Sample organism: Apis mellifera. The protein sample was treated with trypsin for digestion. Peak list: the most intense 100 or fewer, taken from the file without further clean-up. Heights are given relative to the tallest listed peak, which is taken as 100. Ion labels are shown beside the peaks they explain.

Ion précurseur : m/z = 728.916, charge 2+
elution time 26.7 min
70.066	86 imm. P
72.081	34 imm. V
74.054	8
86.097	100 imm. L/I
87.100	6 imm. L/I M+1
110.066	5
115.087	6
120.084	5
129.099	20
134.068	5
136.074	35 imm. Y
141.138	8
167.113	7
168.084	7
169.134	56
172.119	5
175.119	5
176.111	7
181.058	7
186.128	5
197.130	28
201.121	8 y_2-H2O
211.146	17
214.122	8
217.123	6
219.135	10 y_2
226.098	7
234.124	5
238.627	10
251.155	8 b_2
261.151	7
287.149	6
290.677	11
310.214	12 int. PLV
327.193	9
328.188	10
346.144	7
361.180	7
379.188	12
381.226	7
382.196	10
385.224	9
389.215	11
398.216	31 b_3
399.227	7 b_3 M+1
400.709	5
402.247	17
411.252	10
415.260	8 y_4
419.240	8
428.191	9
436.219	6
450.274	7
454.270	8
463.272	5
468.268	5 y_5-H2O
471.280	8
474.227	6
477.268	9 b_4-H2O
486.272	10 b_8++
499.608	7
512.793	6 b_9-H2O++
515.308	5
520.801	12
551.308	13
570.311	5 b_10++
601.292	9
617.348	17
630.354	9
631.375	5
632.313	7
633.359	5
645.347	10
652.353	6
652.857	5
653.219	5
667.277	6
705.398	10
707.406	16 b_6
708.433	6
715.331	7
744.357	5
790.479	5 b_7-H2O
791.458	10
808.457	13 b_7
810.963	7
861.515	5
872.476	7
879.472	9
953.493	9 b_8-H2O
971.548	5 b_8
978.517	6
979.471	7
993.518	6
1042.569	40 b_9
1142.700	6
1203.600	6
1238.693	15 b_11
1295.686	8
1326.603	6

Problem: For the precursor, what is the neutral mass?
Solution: 1455.817 Da, which is the difference m/z − 1.00728 multiplied by 2.

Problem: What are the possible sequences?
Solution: IHFPLVTYAPVIS
Match probability: 99%
Close rivals: none in contention